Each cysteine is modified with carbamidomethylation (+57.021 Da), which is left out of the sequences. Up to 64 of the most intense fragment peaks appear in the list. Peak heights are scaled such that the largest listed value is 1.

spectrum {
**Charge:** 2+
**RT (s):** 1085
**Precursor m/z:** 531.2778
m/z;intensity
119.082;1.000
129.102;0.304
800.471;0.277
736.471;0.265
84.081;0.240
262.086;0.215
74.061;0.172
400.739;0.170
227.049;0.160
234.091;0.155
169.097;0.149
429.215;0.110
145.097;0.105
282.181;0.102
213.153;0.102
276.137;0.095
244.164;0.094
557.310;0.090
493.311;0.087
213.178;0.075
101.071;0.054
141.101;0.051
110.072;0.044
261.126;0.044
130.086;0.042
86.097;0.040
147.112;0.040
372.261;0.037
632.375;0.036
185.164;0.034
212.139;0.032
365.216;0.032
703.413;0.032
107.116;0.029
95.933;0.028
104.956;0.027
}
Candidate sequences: {"TCPALM[Oxidation]KPK": 0.99}
Modified residues: oxidation on M6; Calculated monoisotopic mass: 1060.5409 Da; Matched intensity: 53%; Stretches of unproven order: T1-C2, L5-M6
Peaks accounted for: 129.102: y1-H2O | 800.471: y7 | 736.471: y7-CH4SO | 84.081: imm. K-NH3 | 262.086: b2 | 74.061: a1 | 400.739: y7++ | 234.091: a2 | 429.215: int(PALM[Oxidation]) | 282.181: int(PAL) | 244.164: y2 | 557.310: int(PALM[Oxidation]K) | 130.086: y1-NH3 | 86.097: imm. L/I | 147.112: y1 | 372.261: y3 | 632.375: y5 | 703.413: y6

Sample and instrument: The specimen is from Dreissena polymorpha. Protein cleavage by trypsin. The measurements were made on Q Exactive HF.